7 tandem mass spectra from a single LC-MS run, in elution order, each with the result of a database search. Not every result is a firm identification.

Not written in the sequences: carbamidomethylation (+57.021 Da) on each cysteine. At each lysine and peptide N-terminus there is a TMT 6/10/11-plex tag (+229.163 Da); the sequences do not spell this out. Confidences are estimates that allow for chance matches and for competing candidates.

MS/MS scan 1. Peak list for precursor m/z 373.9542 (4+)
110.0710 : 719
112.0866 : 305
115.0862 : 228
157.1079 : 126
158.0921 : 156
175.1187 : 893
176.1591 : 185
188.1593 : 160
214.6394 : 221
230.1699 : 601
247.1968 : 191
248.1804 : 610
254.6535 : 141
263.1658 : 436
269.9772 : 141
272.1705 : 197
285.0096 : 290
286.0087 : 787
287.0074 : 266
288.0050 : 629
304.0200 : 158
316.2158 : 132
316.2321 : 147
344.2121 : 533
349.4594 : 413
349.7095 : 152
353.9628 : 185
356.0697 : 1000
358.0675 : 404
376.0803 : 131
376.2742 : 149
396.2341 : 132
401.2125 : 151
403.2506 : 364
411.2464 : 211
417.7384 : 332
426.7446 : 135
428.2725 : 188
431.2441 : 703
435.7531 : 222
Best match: NSISRT[+79.9663]PPRR 80%; else NSIS[+79.9663]RTPPRR 20%
The fragments leave the site open.
Fragment ions (first sequence): y1 (175.1187), y3 (428.2725), y3++ (214.6394), y4++ (263.1658), b1 (344.2121), b2 (431.2441), y1-H2O (157.1079), y1-NH3 (158.0921), y3-NH3 (411.2464), y4-NH3++ (254.6535), b6-H3PO4++ (435.7531), a1 (316.2158), a2 (403.2506), p-H3PO4++++ (349.4594), immonium R-NH3 (112.0866), intact tag (230.1699), p-H3PO4++++ isotope (349.7095)

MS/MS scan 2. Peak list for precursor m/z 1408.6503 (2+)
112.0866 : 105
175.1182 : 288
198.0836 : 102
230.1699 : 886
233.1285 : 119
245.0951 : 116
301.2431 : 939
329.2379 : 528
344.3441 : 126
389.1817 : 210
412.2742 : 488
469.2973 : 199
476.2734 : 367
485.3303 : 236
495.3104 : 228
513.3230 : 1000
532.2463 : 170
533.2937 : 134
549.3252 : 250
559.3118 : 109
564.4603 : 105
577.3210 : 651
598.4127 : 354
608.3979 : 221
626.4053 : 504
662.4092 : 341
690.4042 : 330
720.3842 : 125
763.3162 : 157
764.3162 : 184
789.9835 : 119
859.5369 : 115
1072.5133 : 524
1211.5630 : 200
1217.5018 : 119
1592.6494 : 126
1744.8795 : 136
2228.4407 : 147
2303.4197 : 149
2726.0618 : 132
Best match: VM[+15.9949]TIPYQPM[+15.9949]PASS[+79.9663]PVICAGGQDR 55%; else VM[+15.9949]TIPY[+79.9663]QPM[+15.9949]PASSPVICAGGQDR 30%; else VM[+15.9949]TIPYQPM[+15.9949]PAS[+79.9663]SPVICAGGQDR 5%
The fragments leave the site open.
Fragment ions (first sequence): y1 (175.1182), y5 (532.2463), y7 (763.3162), y10 (1072.5133), b1 (329.2379), b2 (476.2734), b3 (577.3210), b4 (690.4042), b2-CH4SO (412.2742), b3-CH4SO (513.3230), b3-H2O (559.3118), b4-CH4SO (626.4053), a1 (301.2431), a3 (549.3252), a4 (662.4092), internal-PYQ (389.1817), immonium R-NH3 (112.0866), intact tag (230.1699)

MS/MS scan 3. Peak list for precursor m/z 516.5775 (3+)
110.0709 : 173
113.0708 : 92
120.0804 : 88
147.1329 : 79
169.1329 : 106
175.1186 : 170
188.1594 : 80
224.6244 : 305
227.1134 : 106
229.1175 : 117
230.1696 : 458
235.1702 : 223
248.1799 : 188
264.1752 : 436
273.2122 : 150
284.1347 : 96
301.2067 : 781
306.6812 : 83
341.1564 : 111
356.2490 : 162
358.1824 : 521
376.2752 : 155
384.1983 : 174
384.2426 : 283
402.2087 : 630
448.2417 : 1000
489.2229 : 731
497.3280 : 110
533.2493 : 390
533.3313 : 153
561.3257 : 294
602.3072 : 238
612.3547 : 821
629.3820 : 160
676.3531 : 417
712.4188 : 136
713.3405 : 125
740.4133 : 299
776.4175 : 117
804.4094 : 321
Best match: AM[+15.9949]LDQLMGTS[+79.9663]R 65%; else AM[+15.9949]LDQLMGT[+79.9663]SR 35%
The fragments leave the site open.
Fragment ions (first sequence): y1 (175.1186), b1 (301.2067), b2 (448.2417), b3 (561.3257), b4 (676.3531), b5 (804.4094), y4-H3PO4 (402.2087), y5-H3PO4 (533.2493), b2-CH4SO (384.2426), b3-CH4SO (497.3280), b4-CH4SO (612.3547), b5-CH4SO (740.4133), a1 (273.2122), a3 (533.3313), a5 (776.4175), intact tag (230.1696)

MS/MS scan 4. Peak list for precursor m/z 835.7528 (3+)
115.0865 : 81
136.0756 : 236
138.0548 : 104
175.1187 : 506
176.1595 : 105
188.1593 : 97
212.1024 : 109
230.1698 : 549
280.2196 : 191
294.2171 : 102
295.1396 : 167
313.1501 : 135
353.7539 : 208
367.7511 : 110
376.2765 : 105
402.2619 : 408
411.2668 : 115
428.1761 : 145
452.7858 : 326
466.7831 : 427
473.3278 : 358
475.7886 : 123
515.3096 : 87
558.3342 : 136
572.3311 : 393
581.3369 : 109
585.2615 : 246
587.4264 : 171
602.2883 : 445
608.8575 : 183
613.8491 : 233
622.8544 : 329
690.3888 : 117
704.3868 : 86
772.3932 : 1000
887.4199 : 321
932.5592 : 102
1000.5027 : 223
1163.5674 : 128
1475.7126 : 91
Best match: KFS[+79.9663]EPNTYIDGLPSQDR 99%
Formula: C102[13C]8H172N25[15N]2O37P
Fragment ions: y1 (175.1187), y5 (602.2883), y7 (772.3932), y8 (887.4199), y9 (1000.5027), y10 (1163.5674), y13 (1475.7126), b1 (587.4264), b1++ (294.2171), b2++ (367.7511), y5-NH3 (585.2615), b3-H3PO4++ (402.2619), b4-H3PO4 (932.5592), b4-H3PO4++ (466.7831), b5-H3PO4++ (515.3096), b6-H3PO4++ (572.3311), b7-H3PO4++ (622.8544), b8-H3PO4++ (704.3868), internal-PN (212.1024), internal-PNT-H2O (295.1396), internal-PNT (313.1501), internal-PSQD (428.1761), immonium Y (136.0756), intact tag (230.1698)

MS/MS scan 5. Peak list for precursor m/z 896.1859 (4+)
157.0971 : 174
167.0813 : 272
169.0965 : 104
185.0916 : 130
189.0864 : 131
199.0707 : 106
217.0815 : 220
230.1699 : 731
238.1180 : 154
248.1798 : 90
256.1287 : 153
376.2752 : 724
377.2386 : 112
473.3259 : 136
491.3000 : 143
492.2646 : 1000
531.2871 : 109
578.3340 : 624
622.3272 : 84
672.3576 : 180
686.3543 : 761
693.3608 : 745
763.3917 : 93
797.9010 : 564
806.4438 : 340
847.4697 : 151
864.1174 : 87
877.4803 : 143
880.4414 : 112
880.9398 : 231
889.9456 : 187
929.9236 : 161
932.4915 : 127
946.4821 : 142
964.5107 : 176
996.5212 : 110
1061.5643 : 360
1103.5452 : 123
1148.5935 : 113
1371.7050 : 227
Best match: FDPCRPQLQPGS[+79.9663]PSLVSEESPSAIDSDK 98%
Formula: C145[13C]8H244N37[15N]2O55PS
Fragment ions: y1 (376.2752), y2 (491.3000), y3 (578.3340), y4 (693.3608), y5 (806.4438), y6 (877.4803), y7 (964.5107), y8 (1061.5643), y8++ (531.2871), y9 (1148.5935), b1 (377.2386), b2 (492.2646), b8++ (622.3272), b9 (1371.7050), b9++ (686.3543), b11++ (763.3917), b12-H3PO4++ (797.9010), b14-H3PO4++ (889.9456), b14-H2O++ (929.9236), b15-H3PO4++ (946.4821), internal-PS-CO (157.0971), internal-PS-H2O (167.0813), internal-PS (185.0916), internal-SE-CO (189.0864), internal-SE-H2O (199.0707), internal-SE (217.0815), internal-PSA-H2O (238.1180), internal-PSA (256.1287), intact tag (230.1699)

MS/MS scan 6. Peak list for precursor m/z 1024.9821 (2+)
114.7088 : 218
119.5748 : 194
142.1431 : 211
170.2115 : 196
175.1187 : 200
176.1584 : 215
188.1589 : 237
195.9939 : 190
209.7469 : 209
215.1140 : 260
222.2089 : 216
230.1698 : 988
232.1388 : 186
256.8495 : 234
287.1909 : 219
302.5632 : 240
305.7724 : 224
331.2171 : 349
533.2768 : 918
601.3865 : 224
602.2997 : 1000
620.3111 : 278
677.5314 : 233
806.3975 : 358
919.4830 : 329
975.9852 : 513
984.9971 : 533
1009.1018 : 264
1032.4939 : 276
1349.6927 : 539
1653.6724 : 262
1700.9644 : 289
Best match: TSDS[+79.9663]PWFLSGSETLGR 90%
Formula: C84[13C]4H135N21[15N]O32P
Fragment ions: y1 (175.1187), y2 (232.1388), y8 (806.3975), y9 (919.4830), y12 (1349.6927), b1 (331.2171), b3 (533.2768), y2-NH3 (215.1140), b4-H3PO4 (602.2997), b7-H3PO4 (1032.4939), p-H3PO4++ (975.9852), intact tag (230.1698)

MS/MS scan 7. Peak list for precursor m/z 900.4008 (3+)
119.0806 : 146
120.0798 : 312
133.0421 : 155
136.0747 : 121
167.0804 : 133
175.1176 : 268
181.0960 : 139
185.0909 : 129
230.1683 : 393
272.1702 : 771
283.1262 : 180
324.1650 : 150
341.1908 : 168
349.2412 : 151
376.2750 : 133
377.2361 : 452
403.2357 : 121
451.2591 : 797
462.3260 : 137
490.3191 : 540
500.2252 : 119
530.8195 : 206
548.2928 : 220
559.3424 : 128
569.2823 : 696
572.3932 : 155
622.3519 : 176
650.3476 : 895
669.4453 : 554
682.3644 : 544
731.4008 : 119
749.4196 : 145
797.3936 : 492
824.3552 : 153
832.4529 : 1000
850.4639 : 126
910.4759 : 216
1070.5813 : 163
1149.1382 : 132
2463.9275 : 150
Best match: FICVTPTTCS[+79.9663]NTIDLPMS[+79.9663]PR 30%; else FICVTPTT[+79.9663]CSNTIDLPMS[+79.9663]PR 25%; else FICVTPT[+79.9663]TCSNTIDLPMS[+79.9663]PR 20%; else FICVTPTTCSNT[+79.9663]IDLPMS[+79.9663]PR 15%
The fragments leave the site open.
Fragment ions (first sequence): y1 (175.1176), y2 (272.1702), b1 (377.2361), b2 (490.3191), b3 (650.3476), b4 (749.4196), b5 (850.4639), y3-H3PO4 (341.1908), y5-H3PO4 (569.2823), y6-H3PO4 (682.3644), y7-H3PO4 (797.3936), y8-H3PO4 (910.4759), b4-H2O (731.4008), b5-H2O (832.4529), a1 (349.2412), a2 (462.3260), a3 (622.3519), immonium F (120.0798), immonium C(cam) (133.0421), intact tag (230.1683)

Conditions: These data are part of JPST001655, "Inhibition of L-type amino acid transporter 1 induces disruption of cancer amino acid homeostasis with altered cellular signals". The sample originates from Homo sapiens. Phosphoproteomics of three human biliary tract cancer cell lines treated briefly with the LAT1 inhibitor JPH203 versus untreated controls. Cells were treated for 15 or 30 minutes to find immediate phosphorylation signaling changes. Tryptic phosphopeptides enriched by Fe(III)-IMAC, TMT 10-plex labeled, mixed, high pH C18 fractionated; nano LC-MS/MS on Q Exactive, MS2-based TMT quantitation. Experimental condition: material: biliary tract cancer cells; strain: KKU-213; time: 30 min; extract: Fe(III)-IMAC phosphopeptide enrichment. The digest was prepared with trypsin. The mass spectrometer used for acquisition was Q Exactive.